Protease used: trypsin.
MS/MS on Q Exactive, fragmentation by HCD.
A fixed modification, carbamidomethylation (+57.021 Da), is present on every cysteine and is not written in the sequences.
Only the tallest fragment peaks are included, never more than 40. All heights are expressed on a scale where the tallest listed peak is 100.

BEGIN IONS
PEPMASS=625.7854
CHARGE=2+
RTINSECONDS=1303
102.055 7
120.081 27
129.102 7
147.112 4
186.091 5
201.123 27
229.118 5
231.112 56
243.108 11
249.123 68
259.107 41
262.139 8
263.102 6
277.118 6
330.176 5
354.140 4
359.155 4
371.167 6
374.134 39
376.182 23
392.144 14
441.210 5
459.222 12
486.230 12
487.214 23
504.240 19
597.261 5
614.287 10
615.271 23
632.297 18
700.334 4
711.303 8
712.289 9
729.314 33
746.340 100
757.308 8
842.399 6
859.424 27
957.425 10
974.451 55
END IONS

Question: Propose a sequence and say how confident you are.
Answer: EFDINQQNS[+27.9949]K
Chance of being right: 90%
Other candidates: none close

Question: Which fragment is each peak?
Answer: 102.055 is a1, 120.081 is Imm-F, 129.102 is y1-H2O, 147.112 is y1, 201.123 is internal-DI-CO, 229.118 is internal-DI, 243.108 is internal-NQ, 249.123 is a2, 259.107 is b2-H2O, 262.139 is y2, 263.102 is internal-FD, 277.118 is b2, 359.155 is y3-NH3, 371.167 is internal-NQQ, 374.134 is b3-H2O, 376.182 is y3, 392.144 is b3, 486.230 is y4-H2O, 487.214 is b4-H2O, 504.240 is y4, 614.287 is y5-H2O, 615.271 is y5-NH3, 632.297 is y5, 729.314 is b6-H2O, 746.340 is y6, 842.399 is y7-NH3, 859.424 is y7, 957.425 is y8-NH3, 974.451 is y8

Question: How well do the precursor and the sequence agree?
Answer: Calculated m/z 625.7860 implies an error of -1.0 ppm.

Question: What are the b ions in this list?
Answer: b2 and b3.

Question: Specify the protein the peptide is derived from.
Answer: Myosin-6 (MYH6, P13533), residues 1086 to 1095.